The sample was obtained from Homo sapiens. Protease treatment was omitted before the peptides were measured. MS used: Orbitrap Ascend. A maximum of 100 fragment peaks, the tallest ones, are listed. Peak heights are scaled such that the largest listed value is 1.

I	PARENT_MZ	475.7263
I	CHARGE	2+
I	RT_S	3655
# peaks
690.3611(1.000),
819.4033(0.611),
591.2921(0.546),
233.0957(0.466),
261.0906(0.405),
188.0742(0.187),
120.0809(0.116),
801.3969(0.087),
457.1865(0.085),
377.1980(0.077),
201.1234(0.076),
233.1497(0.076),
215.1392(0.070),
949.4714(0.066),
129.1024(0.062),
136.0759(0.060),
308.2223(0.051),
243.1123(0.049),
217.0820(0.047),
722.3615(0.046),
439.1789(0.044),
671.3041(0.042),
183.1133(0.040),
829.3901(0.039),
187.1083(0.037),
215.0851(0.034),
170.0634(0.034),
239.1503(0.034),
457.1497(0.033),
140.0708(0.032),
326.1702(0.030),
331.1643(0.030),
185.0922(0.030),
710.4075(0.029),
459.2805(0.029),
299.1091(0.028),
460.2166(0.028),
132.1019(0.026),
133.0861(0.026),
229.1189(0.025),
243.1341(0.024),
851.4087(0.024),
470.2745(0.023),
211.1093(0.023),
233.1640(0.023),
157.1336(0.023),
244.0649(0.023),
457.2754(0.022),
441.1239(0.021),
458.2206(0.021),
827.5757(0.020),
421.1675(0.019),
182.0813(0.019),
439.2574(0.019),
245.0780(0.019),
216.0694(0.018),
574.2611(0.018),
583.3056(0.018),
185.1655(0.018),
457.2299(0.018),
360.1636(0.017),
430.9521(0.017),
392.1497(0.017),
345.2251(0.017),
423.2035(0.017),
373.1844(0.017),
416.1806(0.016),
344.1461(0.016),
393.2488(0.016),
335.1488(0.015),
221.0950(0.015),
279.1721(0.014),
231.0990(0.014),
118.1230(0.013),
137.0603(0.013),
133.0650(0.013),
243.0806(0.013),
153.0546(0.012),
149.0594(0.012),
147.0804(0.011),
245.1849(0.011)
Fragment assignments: int(EV-CO) = 201.1234; int(EV-H2O) = 211.1093; y2+ = 221.0950; int(EV) = 229.1189; a2+ = 233.0957; b2-H2O+ = 243.0806; b2+ = 261.0906; int(EVD) = 344.1461; b3+ = 360.1636; y3+ = 377.1980; int(VDVR) = 470.2745; b5+ = 574.2611; y5+ = 591.2921; y6+ = 690.3611; b7+ = 801.3969; y7+ = 819.4033
Top hit: MEVDVRAM [high]
Modified residues: none
Chemical formula: C38H67N11O13S2
Backbone bonds with an ion: 6 of 7
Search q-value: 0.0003
Order not fixed by the main ion series: D4-V5